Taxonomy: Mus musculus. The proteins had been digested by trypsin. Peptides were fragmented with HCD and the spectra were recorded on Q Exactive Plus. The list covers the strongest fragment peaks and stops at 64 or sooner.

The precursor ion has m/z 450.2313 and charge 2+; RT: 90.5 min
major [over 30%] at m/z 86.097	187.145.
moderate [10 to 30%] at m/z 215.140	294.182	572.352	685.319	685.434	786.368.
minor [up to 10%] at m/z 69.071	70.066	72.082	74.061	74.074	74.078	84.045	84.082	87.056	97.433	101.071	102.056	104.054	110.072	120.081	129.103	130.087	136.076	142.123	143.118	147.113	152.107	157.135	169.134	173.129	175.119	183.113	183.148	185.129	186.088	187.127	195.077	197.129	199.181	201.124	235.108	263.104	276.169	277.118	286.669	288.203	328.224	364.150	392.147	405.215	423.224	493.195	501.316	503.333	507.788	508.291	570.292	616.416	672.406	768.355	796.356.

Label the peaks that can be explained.
imm. T: 74.061
imm. E-H2O: 84.045
imm. K-NH3: 84.082
imm. L/I: 86.097
imm. E: 102.056
imm. F: 120.081
y1-H2O+: 129.103
y1-NH3+: 130.087
y1+: 147.113
a2+: 187.145
b2-H2O+: 197.129
b2+: 215.140
int DF-CO: 235.108
int DF: 263.104
y2-H2O+: 276.169
int FE: 277.118
y2+: 294.182
int TDF: 364.150
int DFE: 392.147
y3-H2O+: 405.215
y3+: 423.224
int TDFE: 493.195
y4+: 570.292
y5+: 685.319
y6-H2O+: 768.355
y6+: 786.368

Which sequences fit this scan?
ITDFEFK
Confidence in the match: confident

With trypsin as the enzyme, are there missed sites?
Zero missed sites.

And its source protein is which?
MOB kinase activator 2 (Mob2, Q8VI63), residues 35 to 41.

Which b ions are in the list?
b2.